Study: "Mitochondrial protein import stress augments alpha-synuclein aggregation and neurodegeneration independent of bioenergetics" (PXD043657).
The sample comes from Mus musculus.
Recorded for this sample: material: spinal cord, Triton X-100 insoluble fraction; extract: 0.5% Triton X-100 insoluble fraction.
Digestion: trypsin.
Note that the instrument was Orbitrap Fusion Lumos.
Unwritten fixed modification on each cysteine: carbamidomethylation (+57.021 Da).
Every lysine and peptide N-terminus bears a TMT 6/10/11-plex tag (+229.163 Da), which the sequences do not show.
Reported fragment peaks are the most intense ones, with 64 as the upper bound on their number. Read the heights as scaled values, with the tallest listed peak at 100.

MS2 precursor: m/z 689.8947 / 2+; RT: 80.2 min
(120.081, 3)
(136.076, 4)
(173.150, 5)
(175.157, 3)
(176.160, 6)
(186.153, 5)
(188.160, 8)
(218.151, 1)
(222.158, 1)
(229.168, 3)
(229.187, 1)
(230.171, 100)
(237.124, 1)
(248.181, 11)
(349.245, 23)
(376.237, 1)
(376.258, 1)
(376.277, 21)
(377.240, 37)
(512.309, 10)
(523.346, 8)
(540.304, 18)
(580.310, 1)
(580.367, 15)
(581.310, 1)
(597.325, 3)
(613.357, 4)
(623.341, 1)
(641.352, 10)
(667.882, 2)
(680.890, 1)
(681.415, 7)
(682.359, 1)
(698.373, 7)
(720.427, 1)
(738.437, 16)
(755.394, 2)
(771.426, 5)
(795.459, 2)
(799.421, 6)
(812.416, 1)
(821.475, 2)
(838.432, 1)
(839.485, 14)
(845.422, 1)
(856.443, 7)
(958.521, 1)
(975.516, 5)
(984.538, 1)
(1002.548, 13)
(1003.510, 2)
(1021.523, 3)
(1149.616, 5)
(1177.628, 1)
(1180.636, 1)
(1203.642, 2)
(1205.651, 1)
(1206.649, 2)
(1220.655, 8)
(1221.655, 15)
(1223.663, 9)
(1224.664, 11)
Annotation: 376.28 y(1) +K, 523.35 y(2) +F, 580.37 y(3) +G, 681.42 y(4) +T, 738.44 y(5) +G, 839.49 y(6) +T, 1002.55 y(7) +Y, 377.24 b(1) +F, 540.30 b(2) +Y, 641.35 b(3) +T, 698.37 b(4) +G, 799.42 b(5) +T, 856.44 b(6) +G, 1003.51 b(7) +F, 720.43 y(5)-18, 821.48 y(6)-18, 984.54 y(7)-18, 623.34 b(3)-18, 838.43 b(6)-18, 349.25 a(1), 512.31 a(2), 613.36 a(3), 771.43 a(5), 975.52 a(7), 680.89 precursor-18^2, 120.08 immonium F, 136.08 immonium Y, 230.17 tag ion
Peptide call: FYTGTGFK (very strong)
Mods: only the fixed ones
Error: +3.6 ppm
Intensity explained: 74%
Cleavages seen: 7 of 7
Protein's organism: Mus musculus